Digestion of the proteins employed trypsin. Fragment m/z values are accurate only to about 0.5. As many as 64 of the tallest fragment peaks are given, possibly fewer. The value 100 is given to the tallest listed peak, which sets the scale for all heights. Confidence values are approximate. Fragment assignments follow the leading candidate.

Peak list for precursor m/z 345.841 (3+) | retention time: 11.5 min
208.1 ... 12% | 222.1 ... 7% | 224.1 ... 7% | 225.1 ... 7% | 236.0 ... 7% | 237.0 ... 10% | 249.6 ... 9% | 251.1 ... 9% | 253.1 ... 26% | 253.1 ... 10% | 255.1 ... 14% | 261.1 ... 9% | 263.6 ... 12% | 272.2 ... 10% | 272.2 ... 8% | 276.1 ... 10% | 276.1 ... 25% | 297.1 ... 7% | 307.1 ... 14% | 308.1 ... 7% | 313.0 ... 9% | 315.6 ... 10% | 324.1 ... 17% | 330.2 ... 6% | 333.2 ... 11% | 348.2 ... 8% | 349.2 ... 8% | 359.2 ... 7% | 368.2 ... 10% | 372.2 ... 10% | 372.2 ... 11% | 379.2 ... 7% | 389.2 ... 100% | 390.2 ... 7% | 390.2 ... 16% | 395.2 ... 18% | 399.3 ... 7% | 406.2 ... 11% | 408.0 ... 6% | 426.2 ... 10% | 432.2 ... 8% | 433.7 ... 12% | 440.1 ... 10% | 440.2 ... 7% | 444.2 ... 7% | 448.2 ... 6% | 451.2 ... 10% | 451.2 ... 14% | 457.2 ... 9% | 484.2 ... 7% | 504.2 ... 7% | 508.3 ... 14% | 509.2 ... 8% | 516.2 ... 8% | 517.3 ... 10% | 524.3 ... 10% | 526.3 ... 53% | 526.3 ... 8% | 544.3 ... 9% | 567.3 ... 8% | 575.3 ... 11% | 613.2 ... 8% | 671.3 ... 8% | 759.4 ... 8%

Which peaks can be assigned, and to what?
225.1 [a2], 253.1 [b2], 263.6 [y4²⁺], 276.1 [y2], 324.1 [b3 or b5²⁺], 389.2 [y3], 390.2 [y3+i], 526.3 [y4]

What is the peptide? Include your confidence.
DHAWHLTR 98%

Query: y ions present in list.
y2, y3 and y4.

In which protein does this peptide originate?
Pyruvate dehydrogenase E1 component subunit alpha (pdh, Q6KCM1), residues 108 to 115.

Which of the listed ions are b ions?
b2.